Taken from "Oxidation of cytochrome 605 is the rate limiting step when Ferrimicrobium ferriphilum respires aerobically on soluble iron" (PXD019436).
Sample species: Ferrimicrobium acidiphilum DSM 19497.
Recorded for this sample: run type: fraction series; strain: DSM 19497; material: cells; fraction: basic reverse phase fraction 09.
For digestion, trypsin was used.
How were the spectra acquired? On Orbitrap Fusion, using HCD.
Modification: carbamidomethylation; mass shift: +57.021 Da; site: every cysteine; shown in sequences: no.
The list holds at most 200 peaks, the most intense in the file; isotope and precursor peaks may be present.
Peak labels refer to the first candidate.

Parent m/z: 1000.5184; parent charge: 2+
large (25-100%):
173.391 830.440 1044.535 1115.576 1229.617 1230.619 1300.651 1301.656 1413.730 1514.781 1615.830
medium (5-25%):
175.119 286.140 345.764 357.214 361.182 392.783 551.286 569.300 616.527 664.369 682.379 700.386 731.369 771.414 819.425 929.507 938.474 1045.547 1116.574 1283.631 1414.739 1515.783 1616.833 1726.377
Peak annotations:
- y(1), 175.12
- b(3), 286.14
- y(3), 361.18
- b(6)-H2O, 569.30
- b(7)-H2O, 682.38
- b(7), 700.39
- y(6), 731.37
- b(8), 771.41
- y(7), 830.44
- y(8), 929.51
- y(9), 1044.54
- y(9) 13C, 1045.55
- y(10), 1115.58
- y(10) 13C, 1116.57
- y(11), 1229.62
- y(11) 13C, 1230.62
- y(12)-NH3, 1283.63
- y(12), 1300.65
- y(12) 13C, 1301.66
- y(13), 1413.73
- y(13) 13C, 1414.74
- y(14), 1514.78
- y(14) 13C, 1515.78
- y(15), 1615.83
- y(15) 13C, 1616.83
Rank 1: LGDVTTLANADVVQEIADR (0.99)
Formula: C84H142N24O32; Precursor error: +0.0 ppm; Explained intensity: 84%; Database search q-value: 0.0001; From protein: Acetate--CoA ligase (acsA2, A0A0D8FRT3); Position in protein: 631-649; Stretches of unproven order: L1-D3, Q14-I16, A17-D18